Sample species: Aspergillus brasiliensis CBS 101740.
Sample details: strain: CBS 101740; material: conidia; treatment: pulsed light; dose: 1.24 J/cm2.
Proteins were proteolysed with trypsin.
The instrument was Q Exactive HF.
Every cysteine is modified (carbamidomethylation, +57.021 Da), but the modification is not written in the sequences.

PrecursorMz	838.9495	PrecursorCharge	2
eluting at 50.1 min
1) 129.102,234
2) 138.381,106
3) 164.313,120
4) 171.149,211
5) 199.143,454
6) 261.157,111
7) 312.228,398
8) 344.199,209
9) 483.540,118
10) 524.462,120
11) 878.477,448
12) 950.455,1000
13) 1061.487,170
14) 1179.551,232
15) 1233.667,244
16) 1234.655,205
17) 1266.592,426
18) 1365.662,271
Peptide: VVIVSTQPYSADEIR
Probability: 0.90
PTMs: none; Calculated monoisotopic mass: 1675.8781 Da; Error: +3.8 ppm; Cleavages seen: 5 of 14; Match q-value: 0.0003; Source protein: RuvB-like helicase (ASPBRDRAFT_193598, A0A1L9UTQ0); Protein positions: 352-366
Peak annotations:
171.15	a2
199.14	b2
312.23	b3
950.46	y8
1061.49	y9-NH3
1179.55	y10
1266.59	y11
1365.66	y12